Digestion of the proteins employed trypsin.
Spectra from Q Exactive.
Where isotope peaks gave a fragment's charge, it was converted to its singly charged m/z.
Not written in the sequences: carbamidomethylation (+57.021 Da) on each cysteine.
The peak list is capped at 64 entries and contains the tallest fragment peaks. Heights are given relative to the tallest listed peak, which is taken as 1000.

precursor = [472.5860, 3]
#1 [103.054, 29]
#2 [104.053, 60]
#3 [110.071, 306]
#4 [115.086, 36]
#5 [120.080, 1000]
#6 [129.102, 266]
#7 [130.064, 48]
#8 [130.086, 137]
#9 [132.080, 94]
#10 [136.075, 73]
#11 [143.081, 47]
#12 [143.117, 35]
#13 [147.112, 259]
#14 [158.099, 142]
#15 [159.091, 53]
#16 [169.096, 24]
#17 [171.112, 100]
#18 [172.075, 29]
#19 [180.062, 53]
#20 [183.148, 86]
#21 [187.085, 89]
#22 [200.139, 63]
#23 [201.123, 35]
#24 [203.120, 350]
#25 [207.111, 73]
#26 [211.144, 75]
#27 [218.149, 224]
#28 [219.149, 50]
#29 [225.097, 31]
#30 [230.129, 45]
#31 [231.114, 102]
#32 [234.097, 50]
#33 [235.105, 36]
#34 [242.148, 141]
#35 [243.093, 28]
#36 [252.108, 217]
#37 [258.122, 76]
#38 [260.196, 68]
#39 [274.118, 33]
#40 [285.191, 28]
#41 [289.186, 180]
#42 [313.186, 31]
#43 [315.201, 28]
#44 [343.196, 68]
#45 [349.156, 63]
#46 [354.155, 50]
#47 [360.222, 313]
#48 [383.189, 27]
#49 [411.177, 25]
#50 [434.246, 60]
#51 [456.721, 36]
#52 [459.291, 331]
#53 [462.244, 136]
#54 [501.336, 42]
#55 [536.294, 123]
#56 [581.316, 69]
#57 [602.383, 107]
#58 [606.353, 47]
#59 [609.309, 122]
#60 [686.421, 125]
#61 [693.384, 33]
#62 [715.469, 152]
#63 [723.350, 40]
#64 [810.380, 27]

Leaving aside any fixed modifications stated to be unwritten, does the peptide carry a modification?
Negative.

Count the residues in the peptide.
Length: 14 residues.

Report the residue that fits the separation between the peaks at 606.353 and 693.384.
gap=87.031; residue=serine (S); residue mass=87.032

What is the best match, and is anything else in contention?
GGHPLFNSFVAAAK
P(correct): 0.99

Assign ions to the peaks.
y1 147.112
y2 218.149
y3 289.186
y4 360.222
y5 459.291
y6 606.353
y7 693.384
b3 252.108
b4 349.156
b5 462.244
b6 609.309
b7 723.350
b8 810.380
y1-H2O 129.102
y1-NH3 130.086
y2-H2O 200.139
y2-NH3 201.123
y4-NH3 343.196
b3-H2O 234.097
a5 434.246
a6 581.316
internal-AA-CO 115.086
internal-AA 143.081
internal-VA-CO 143.117
internal-VA 171.112
internal-PL-CO 183.148
internal-SF-CO 207.111
internal-PL 211.144
internal-SF 235.105
internal-VAA 242.148
internal-VAAA 313.186
H immonium 110.071
F immonium 120.080
y2 iso1 219.149